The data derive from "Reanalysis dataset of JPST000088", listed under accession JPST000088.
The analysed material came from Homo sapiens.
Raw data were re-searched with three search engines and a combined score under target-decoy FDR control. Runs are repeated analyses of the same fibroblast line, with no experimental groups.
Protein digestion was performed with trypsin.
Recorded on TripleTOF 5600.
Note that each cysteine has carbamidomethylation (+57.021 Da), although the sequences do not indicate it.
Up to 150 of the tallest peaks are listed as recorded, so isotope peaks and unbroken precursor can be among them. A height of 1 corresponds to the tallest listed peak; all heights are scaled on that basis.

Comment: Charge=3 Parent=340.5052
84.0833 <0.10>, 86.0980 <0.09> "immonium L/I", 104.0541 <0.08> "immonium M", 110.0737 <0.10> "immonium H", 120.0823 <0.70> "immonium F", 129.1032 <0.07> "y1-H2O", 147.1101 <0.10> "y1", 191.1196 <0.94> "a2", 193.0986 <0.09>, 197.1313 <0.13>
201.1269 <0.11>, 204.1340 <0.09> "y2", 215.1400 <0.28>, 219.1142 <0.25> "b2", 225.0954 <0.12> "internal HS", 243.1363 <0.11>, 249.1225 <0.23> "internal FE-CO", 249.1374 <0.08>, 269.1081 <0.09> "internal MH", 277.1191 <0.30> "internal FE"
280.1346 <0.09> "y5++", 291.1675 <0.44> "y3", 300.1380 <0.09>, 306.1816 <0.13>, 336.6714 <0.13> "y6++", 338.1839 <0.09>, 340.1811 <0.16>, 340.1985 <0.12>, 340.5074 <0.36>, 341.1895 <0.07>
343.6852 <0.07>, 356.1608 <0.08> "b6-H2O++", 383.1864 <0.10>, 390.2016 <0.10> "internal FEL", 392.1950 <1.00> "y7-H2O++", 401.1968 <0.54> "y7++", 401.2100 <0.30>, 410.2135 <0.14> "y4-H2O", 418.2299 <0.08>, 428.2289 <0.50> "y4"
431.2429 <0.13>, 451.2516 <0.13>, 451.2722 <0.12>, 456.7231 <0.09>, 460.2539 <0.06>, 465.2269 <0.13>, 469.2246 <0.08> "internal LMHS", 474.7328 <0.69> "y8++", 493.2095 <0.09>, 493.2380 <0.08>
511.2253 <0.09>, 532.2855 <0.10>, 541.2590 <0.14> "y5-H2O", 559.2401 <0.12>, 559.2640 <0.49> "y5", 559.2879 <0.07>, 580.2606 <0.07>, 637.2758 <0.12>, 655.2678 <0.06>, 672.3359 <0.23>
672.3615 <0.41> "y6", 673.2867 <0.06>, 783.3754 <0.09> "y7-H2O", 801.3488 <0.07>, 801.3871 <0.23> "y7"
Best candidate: AFELMHSGK [near certain, 99%]
Error: +3.1 ppm